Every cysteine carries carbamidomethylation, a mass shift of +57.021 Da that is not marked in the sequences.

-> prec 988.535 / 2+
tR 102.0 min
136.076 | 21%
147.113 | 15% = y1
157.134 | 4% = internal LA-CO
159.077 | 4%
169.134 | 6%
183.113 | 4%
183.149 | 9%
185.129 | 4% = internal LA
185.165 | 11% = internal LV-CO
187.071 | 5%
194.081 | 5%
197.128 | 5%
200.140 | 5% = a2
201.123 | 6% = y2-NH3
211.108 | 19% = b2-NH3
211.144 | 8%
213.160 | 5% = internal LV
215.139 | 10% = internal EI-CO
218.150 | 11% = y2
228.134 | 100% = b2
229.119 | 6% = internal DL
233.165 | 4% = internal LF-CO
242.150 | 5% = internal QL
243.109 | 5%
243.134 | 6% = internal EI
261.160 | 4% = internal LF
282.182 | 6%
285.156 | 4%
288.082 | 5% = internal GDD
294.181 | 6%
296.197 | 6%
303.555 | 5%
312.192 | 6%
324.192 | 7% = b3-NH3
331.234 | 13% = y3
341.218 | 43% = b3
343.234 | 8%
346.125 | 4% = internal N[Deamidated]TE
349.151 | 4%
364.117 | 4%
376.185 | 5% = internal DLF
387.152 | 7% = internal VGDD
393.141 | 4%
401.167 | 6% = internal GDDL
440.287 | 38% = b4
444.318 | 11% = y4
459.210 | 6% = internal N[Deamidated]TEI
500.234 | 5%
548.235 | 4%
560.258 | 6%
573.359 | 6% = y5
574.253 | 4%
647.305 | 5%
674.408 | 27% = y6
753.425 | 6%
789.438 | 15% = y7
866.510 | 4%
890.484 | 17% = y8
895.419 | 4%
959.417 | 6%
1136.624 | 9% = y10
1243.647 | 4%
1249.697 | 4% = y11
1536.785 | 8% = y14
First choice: VQLVGDDLFVTN[Deamidated]TEILAK
Certainty: confident
Next best: none close
Modifications: deamidation on N12 | Chemical formula: C89H146N20O30 | Intensity explained: 72% | Bond coverage: 13 of 17 | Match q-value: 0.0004 | Observed mass: 1975.055 Da

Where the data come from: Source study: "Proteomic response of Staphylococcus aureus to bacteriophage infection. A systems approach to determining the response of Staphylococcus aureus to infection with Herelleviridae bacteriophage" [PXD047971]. Sample: Staphylococcus aureus. Sample conditions: strain: SA191REV (sequence type 239); material: cells; medium: LB. Cleaved with trypsin. For these measurements the instrument was Q Exactive HF.